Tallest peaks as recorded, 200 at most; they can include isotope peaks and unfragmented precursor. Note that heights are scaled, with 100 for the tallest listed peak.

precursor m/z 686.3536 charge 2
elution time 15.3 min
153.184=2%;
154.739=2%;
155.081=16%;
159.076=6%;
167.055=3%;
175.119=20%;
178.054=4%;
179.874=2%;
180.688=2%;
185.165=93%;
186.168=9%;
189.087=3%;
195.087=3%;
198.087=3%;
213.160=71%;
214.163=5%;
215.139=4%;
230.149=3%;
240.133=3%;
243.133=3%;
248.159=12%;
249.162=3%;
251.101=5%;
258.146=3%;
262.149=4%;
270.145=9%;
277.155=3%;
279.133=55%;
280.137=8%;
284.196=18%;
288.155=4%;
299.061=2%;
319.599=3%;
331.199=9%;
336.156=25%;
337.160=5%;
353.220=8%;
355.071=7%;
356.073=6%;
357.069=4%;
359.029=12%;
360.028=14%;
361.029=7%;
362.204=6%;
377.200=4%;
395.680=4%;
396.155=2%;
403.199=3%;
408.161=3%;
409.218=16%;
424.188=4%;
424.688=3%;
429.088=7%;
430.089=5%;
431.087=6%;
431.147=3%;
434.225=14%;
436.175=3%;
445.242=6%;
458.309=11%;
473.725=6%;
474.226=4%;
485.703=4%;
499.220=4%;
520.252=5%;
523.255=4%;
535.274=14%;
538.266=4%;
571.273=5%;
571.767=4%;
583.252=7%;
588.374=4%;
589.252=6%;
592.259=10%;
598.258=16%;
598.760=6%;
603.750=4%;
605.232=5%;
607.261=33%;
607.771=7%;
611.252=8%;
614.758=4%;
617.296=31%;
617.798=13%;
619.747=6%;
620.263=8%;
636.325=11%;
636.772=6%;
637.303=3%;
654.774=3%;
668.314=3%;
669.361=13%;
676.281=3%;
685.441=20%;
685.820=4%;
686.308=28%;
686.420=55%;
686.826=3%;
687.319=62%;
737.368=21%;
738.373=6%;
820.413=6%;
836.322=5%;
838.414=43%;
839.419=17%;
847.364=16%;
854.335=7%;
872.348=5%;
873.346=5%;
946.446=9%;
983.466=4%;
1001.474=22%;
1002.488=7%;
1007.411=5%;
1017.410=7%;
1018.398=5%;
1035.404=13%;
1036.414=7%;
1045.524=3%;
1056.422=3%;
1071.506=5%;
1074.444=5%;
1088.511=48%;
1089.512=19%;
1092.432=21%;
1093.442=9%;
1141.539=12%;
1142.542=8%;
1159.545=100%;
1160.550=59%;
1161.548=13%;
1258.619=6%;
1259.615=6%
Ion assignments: y2 (248.16), y3 (377.20), y4 (434.23), y5 (535.27), y6 (636.33), y7 (737.37), y8 (838.41), y9 (1001.47), y10 (1088.51), y11 (1159.55), y12 (1258.62), b2 (213.16), b3 (284.20), y2-18 (230.15), y8-18 (820.41), y9-18 (983.47), y11-18 (1141.54), y11-18^2+ (571.27), y11-17^2+ (571.77), b4-18 (353.22), a2 (185.17), internal AS (159.08), internal VAS-18 (240.13), internal SY (251.10), internal VAS (258.15), a2 13C (186.17), b2 13C (214.16), y2 13C (249.16), y7 13C (738.37), y8 13C (839.42), y10 13C (1089.51), y11-18 13C (1142.54), y11 13C (1160.55), y11 13C2 (1161.55), y12 13C (1259.62)
Match: IVASYTTTTGETK
How sure: very high
Modifications: none
Chemical formula: C59H98N14O23
Precursor error: -0.2 ppm
Matched intensity: 44%
Cleavages seen: 11 of 12
Precursor neutral mass: 1370.693 Da

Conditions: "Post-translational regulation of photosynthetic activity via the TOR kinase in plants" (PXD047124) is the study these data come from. This one is from Nicotiana benthamiana. Sample conditions: material: leaf; treatment: biotin labelling; time: 2 h; extract: streptavidin enrichment of biotinylated proteins. The digesting enzyme was trypsin. MS instrument: Q Exactive | fragmentation: HCD.